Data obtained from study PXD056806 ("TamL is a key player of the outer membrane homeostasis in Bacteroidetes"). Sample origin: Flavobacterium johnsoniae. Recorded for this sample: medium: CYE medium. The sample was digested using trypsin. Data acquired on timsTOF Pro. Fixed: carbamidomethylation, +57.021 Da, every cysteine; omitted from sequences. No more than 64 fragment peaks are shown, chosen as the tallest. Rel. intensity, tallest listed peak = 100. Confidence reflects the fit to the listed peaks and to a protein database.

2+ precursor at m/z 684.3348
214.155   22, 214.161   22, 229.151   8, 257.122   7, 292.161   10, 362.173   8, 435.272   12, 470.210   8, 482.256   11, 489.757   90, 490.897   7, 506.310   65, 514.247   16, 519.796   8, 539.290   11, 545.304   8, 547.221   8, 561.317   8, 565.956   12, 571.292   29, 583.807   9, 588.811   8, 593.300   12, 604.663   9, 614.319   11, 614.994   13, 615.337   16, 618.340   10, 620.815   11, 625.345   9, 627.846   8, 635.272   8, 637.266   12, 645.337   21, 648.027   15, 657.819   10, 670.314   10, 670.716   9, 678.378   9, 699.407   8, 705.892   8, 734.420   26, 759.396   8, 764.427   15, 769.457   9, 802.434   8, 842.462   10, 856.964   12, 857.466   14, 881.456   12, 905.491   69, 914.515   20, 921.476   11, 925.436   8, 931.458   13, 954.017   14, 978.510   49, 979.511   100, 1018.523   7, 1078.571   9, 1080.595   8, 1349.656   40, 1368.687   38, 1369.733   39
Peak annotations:
y3	435.27
y4	506.31
y6	734.42
y7	881.46
y8	978.51
y8++	489.76
y9++	571.29
y8-CH4SO	914.52
y9-CH4SO++	539.29
a3	362.17
Match: EPYPM[Oxidation]DLAFLR
Posterior probability: 0.99
PTMs: oxidation on M5
Explained intensity: 28%
Backbone bonds with an ion: 6 of 10
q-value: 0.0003
Source protein: Calcineurin-like phosphoesterase (SAMN05444388_102505, A0A1M5JGP1)
Residues: 689-699
Taxon: Flavobacterium johnsoniae
Neutral mass: 1366.655 Da
Residues the ladder does not order: E1-P2, D6-L7, F9-R11